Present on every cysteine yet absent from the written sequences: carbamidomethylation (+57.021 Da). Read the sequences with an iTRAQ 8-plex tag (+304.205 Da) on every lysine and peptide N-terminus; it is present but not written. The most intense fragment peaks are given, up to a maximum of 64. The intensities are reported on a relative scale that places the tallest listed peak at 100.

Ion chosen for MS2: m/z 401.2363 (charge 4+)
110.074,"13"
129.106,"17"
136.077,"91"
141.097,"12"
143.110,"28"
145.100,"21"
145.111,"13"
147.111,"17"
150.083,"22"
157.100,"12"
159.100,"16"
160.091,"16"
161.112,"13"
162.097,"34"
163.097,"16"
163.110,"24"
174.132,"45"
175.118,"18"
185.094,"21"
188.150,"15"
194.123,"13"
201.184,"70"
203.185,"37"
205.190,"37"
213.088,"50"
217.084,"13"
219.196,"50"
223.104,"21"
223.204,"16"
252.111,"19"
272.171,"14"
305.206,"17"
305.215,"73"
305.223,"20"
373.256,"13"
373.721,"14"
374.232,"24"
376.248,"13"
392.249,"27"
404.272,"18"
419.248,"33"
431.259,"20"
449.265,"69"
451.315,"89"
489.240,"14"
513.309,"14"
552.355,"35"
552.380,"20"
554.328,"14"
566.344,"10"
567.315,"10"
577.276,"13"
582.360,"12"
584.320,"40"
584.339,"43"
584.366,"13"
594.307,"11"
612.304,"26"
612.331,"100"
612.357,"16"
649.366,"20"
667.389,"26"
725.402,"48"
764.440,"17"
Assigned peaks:
451.315 y1 +K
552.355 y2 +T
667.389 y3 +D
764.440 y4 +P
392.249 b1 +S
449.265 b2 +G
612.331 b3 +Y
725.402 b4 +L
649.366 y3-18
373.721 y4-18(2+)
431.259 b2-18
594.307 b3-18
584.339 a3
136.077 imm(Y)
Candidate peptides:
1) SGYLLPDTK, probability 99%
Elemental formula: C59[13C]14H120N16[15N]2O21
Error: -7.8 ppm
Bonds covered: 8 of 8
Neutral mass: 1600.916 Da

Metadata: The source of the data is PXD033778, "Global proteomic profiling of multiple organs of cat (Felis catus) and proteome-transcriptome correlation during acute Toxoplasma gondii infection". Sample source (organism): Felis catus. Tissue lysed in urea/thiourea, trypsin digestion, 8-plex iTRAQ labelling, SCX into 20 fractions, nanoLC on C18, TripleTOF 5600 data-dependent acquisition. Conditions of this sample: time: 7 days post-infection. The digesting enzyme was trypsin. Instrument: TripleTOF 5600.